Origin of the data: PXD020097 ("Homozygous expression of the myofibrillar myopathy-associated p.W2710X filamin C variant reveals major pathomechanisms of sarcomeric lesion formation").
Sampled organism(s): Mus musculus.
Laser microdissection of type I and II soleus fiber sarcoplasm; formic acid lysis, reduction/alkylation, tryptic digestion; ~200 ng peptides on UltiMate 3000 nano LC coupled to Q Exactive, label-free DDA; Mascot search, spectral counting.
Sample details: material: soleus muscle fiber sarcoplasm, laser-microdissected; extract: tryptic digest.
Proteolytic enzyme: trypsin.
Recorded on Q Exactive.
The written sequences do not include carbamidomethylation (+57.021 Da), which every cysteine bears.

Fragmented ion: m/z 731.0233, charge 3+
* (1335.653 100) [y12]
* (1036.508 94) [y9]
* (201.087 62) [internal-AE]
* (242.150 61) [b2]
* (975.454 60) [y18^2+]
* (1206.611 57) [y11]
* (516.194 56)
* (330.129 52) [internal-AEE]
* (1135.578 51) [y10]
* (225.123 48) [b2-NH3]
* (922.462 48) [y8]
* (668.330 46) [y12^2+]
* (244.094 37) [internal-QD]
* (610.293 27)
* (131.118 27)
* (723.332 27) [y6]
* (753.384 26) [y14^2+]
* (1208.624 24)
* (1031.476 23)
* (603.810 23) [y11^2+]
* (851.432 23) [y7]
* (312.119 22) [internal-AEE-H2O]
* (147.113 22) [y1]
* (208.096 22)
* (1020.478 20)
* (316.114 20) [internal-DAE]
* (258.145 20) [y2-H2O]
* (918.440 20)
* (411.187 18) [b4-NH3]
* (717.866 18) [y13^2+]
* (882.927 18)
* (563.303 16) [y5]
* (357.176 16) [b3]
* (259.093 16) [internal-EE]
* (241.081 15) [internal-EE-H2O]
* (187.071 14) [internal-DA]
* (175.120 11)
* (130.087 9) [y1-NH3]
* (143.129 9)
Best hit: LQDAEEAVEAVNAKCSSLEK
P(correct): 99%
Close rivals: none close
Bond coverage: 13 of 19
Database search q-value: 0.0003
Observed mass: 2190.048 Da